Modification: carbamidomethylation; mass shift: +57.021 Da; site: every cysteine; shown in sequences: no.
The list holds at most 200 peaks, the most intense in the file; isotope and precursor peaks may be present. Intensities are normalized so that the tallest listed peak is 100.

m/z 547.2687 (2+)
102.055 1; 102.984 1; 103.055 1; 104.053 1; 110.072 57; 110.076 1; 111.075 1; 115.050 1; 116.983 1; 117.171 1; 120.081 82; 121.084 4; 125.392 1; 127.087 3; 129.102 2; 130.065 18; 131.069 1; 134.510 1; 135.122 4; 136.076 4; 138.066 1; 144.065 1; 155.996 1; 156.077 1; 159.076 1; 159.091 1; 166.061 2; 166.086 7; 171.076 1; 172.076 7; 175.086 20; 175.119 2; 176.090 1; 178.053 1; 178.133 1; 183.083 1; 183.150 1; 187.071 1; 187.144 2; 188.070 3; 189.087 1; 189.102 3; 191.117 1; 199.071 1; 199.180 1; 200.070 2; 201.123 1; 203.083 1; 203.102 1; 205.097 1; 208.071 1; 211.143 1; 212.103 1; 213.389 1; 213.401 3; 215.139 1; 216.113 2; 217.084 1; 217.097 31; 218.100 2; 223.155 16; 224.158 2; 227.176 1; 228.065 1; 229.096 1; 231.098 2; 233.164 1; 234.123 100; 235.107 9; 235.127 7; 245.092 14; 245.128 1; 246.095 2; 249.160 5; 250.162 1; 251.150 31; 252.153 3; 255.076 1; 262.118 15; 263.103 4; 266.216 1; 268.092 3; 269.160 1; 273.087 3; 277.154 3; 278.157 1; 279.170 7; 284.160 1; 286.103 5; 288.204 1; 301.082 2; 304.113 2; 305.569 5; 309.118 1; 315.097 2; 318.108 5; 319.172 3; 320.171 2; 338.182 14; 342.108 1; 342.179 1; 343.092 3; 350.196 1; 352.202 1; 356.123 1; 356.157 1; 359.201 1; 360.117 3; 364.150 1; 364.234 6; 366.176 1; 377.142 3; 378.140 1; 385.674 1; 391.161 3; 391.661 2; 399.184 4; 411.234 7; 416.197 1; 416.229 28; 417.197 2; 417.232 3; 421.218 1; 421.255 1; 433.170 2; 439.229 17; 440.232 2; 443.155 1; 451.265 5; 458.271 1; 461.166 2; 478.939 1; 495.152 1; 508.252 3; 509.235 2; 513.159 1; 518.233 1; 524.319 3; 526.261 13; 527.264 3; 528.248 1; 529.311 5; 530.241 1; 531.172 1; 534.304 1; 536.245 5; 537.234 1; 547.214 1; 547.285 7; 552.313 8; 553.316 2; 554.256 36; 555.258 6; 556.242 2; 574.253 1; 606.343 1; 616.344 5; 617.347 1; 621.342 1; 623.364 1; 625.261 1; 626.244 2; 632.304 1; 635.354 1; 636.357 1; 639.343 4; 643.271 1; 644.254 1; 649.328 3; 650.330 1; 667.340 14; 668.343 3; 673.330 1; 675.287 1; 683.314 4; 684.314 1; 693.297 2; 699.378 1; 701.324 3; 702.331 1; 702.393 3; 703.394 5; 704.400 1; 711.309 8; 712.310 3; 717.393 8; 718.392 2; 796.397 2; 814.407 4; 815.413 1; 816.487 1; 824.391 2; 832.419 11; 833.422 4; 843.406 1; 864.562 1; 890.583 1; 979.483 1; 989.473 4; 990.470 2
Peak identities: 166.086 y1 +F | 279.170 y2 +I | 416.229 y3 +H | 529.311 y4 +L | 616.344 y5 +S | 717.393 y6 +T | 359.201 y6^2 | 832.419 y7 +D | 979.483 y8 +F | 262.118 b2 +NF | 377.142 b3 +D | 699.378 y6-H2O | 350.196 y6-H2O^2 | 814.407 y7-H2O | 245.092 b2-NH3 | 360.117 b3-NH3 | 461.166 b4-NH3 | 399.184 b7-H2O^2 | 234.123 a2 | 171.076 internal-TS-H2O | 189.087 internal-TS | 199.071 internal-DT-H2O | 201.123 internal-SL | 217.084 internal-DT | 223.155 internal-LH-CO | 235.107 internal-FD-CO | 251.150 internal-LH | 263.103 internal-FD | 286.103 internal-DTS-H2O | 304.113 internal-DTS | 320.171 internal-SLH-H2O | 338.182 internal-SLH | 364.150 internal-FDT | 364.234 internal-LHI | 417.197 internal-DTSL | 439.229 internal-TSLH | 451.265 internal-SLHI | 110.072 imm(H) | 120.081 imm(F) | 111.075 imm(H) M+1 | 121.084 imm(F) M+1 | 224.158 internal-LH-CO M+1 | 235.127 a2 M+1 | 246.095 b2-NH3 M+1 | 252.153 internal-LH M+1 | 417.232 y3 M+1 | 440.232 internal-TSLH M+1 | 617.347 y5 M+1 | 718.392 y6 M+1 | 815.413 y7-H2O M+1 | 833.422 y7 M+1
Best match: NFDTSLHIF
Assignment confidence: 99%
Not ruled out: -
Modifications: none | Chemical formula: C51H72N12O15 | Precursor error: -1.1 ppm | Matched intensity: 58% | Cleavages seen: 8 of 8 | From protein: Titin (Ttn, A2ASS6) | Species: Mus musculus | Specificity: one end was not made by the enzyme | Stretches of unproven order: none

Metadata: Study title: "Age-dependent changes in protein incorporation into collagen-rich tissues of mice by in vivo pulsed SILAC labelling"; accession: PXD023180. Organism: Mus musculus. Conditions of this sample: treatment: pulsed SILAC heavy lysine diet. Proteins were digested with trypsin. Fragmentation = HCD.